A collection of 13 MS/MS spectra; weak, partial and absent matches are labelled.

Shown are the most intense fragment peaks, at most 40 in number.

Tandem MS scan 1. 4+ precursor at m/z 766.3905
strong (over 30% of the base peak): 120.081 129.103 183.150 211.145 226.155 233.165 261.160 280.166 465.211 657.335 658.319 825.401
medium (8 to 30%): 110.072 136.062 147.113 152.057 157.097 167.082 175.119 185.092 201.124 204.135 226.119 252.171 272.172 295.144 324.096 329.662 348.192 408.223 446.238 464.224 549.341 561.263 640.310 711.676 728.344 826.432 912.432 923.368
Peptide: none found

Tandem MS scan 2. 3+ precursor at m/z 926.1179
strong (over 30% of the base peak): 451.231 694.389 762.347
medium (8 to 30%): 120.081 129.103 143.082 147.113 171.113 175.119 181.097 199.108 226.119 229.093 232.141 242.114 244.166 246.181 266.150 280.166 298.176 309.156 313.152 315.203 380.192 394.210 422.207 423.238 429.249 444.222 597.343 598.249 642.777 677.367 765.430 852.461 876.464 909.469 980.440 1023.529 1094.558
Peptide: none found

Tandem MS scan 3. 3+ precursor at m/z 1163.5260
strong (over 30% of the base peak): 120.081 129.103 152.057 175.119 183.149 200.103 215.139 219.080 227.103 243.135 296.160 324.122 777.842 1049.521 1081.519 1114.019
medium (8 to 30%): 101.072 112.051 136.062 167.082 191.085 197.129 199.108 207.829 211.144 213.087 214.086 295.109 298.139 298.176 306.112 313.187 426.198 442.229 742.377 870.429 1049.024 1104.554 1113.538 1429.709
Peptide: no peptide assigned

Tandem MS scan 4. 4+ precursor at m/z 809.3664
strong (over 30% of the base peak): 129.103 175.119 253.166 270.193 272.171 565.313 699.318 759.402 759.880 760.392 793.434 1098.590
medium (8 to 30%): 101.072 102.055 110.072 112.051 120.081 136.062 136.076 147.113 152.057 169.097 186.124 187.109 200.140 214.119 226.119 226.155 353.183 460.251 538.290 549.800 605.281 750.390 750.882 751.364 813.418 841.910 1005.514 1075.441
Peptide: no peptide assigned

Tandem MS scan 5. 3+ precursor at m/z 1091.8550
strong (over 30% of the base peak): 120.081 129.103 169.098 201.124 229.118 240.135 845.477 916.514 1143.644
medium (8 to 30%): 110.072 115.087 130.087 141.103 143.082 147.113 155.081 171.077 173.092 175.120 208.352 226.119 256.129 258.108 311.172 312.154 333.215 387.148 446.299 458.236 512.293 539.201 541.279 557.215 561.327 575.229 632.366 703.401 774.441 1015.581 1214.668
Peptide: TDARPATVTVGGC(cam)EYGSMRFADMALAEIQR (confidence 40%); or anything else (confidence 60%)
Assignments: 120.08: immonium F, 175.12: y1, 541.28: b5

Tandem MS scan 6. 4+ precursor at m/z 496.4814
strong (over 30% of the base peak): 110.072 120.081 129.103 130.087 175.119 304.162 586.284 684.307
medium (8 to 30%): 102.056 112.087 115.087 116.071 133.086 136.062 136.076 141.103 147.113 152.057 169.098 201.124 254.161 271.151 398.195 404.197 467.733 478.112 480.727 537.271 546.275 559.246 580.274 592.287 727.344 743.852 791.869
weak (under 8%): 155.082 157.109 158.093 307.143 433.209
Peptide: KGGRPGGSDLSSARGS(ph)EER (confidence 45%); or KGGRPGGSDLS(ph)SARGSEER (confidence 20%); or KGGRPGGSDLSS(ph)ARGSEER (confidence 15%); or anything else (confidence 20%)
The doubt is over which residue is modified.
Taxon: Neurospora crassa
Assignments (first sequence): 102.06: immonium E, 112.09: immonium R-NH3, 157.11: y1-H2O, 158.09: y1-NH3, 169.10: b2-NH3, 175.12: y1, 271.15: GGR internal, 304.16: y2, 398.20: b9-NH3 2+, 433.21: y3, 480.73: y9-H3PO4 2+, 537.27: y10-H3PO4 2+, 559.25: y5-H3PO4, 743.85: y15-H3PO4 2+

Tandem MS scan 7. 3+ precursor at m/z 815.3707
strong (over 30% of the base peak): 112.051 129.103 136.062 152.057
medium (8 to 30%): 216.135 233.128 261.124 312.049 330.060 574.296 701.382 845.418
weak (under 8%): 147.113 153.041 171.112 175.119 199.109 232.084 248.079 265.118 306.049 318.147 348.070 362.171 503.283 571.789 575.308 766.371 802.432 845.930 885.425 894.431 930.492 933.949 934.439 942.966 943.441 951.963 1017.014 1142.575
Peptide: unassigned

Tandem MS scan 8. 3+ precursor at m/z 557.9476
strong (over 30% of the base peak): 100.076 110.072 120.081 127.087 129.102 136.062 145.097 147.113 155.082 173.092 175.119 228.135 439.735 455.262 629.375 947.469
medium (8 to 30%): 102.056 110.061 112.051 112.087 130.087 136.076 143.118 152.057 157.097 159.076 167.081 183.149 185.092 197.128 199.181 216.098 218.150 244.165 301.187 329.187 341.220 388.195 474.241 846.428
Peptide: no confident match

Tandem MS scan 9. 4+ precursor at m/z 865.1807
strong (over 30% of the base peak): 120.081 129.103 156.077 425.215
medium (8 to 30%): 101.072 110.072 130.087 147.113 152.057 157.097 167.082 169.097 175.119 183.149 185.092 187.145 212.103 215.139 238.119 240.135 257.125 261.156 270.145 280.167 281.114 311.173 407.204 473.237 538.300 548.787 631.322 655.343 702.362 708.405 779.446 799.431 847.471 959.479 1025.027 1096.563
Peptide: SLTNGSKPVDRAAMNYVSGAFQSRASTGSPAAMK (confidence 45%); or anything else (confidence 55%)
Assignments: 101.07: immonium Q, 120.08: immonium F, 129.10: y1-H2O, 130.09: y1-NH3, 147.11: y1, 240.14: PAA internal, 425.22: y9 2+, 473.24: b5, 631.32: b18 3+

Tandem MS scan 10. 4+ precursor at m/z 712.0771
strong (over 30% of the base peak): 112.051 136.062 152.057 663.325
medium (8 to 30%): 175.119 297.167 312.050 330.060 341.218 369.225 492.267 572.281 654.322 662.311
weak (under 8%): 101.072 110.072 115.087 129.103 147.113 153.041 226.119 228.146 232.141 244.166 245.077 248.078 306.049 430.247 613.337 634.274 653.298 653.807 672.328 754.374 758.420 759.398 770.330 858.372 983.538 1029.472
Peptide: unassigned

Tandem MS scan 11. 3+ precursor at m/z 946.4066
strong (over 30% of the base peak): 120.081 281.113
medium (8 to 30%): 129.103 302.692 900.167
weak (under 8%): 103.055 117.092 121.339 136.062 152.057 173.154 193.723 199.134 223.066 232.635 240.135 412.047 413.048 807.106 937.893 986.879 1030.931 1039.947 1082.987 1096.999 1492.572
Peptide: unassigned

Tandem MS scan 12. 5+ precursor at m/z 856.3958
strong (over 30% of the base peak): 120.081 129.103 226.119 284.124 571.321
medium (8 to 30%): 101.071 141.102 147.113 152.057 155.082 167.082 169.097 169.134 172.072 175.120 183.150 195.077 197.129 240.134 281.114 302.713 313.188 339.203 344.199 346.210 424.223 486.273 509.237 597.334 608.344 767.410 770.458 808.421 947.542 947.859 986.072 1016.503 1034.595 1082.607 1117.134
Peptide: none found

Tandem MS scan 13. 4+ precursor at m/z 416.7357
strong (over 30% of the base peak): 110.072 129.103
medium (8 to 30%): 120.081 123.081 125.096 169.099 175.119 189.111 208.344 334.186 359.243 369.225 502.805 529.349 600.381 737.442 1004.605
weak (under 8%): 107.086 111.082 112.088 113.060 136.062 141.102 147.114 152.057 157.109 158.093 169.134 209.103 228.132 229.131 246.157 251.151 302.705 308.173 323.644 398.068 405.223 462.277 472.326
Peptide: no reliable match

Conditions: The sample was obtained from Neurospora crassa. Proteins were subjected to digestion with trypsin. The peptides were measured on Q Exactive.